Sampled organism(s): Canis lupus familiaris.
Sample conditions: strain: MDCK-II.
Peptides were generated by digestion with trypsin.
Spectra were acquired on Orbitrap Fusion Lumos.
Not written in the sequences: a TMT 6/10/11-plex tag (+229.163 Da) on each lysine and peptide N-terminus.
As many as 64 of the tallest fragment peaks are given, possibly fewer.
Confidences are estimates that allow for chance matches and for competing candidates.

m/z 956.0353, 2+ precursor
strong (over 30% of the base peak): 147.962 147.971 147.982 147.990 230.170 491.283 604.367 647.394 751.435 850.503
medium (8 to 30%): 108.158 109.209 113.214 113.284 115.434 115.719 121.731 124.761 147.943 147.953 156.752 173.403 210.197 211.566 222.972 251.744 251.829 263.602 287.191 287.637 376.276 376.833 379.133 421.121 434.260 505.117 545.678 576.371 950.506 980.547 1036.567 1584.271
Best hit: GFGIFVEGVEPSSK
Conf.: secure, 99%
Formula: C83[13C]8H141N17[15N]2O25; Calculated mass: 1910.0555 Da; Precursor error: +0.3 ppm; Explained intensity: 45%; Bonds covered: 9 of 13; Source protein: Rap guanine nucleotide exchange factor 6 (RAPGEF6, A0A8C0SGK1)
Matched peaks: 230.17 is intact tag, 647.39 is y4, 751.44 is b5, 491.28 is b3, 604.37 is b4, 850.50 is b6, 1036.57 is b8, 576.37 is a4, 376.28 is y1, 287.19 is b1, 434.26 is b2